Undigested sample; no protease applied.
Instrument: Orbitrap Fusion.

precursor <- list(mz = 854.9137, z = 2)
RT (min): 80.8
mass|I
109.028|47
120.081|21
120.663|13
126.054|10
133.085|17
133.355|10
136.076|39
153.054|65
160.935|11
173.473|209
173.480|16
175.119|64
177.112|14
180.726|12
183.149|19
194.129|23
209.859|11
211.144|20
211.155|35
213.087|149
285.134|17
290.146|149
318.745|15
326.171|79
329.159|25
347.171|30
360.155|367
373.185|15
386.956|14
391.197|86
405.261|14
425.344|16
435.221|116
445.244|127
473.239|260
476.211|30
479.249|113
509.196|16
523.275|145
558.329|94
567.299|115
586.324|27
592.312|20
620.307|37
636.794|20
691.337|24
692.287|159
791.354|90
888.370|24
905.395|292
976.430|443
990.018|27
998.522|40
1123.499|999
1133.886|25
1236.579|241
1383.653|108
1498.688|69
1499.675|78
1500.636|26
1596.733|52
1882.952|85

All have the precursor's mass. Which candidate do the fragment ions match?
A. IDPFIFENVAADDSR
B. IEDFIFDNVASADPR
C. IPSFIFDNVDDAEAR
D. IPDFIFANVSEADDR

D - IPDFIFANVSEADDR. Matching the b and y ions to the spectrum gives 8 for A, 1 for B, 5 for C and 15 for D.

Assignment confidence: 99%
Annotation: {"y10+": 1123.50, "y9+": 976.43, "internal PDF": 360.16, "y8+": 905.40, "b4+": 473.24, "y11+": 1236.58, "y6+": 692.29, "internal PD": 213.09, "y2+": 290.15, "a4+": 445.24, "y12+": 1383.65, "a5+": 558.33, "y7+": 791.35, "b3+": 326.17, "y13+": 1498.69, "y1+": 175.12, "internal PDFIF": 620.31, "y4+": 476.21, "b5+": 586.32, "y8-NH3+": 888.37, "Imm-F": 120.08, "b2+": 211.14, "a2+": 183.15}